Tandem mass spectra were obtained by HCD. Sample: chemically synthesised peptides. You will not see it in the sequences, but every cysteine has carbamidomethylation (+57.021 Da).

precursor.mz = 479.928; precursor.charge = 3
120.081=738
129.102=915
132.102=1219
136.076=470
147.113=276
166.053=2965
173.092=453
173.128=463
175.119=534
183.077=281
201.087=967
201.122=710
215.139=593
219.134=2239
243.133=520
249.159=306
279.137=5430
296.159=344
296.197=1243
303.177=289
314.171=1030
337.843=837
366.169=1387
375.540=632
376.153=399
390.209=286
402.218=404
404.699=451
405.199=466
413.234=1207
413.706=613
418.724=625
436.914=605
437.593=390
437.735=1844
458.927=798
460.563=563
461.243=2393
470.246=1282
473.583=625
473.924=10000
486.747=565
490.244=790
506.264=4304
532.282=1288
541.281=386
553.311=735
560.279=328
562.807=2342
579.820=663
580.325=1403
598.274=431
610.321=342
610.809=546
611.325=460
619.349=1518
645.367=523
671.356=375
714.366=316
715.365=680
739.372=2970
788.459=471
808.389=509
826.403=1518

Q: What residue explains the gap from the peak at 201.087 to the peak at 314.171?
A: Here the gap is 113.084, a match for leucine or isoleucine (L/I) with its residue mass of 113.084.

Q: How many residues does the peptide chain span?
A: Peptide length = 13 residues.

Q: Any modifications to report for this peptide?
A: None.

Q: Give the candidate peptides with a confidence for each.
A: EALLHAAWARGSR 99%

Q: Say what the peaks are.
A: a2 = 173.092 | y1 = 175.119 | b2-H2O = 183.077 | b2 = 201.087 | b3-H2O = 296.159 | b3 = 314.171 | y10+++ = 375.540 | y7++ = 402.218 | y11+++ = 413.234 | y12+++ = 436.914 | y8++ = 437.735 | prec-H2O+++ = 473.924 | y9++ = 506.264 | y10++ = 562.807 | y11++ = 619.349 | y6-NH3 = 715.365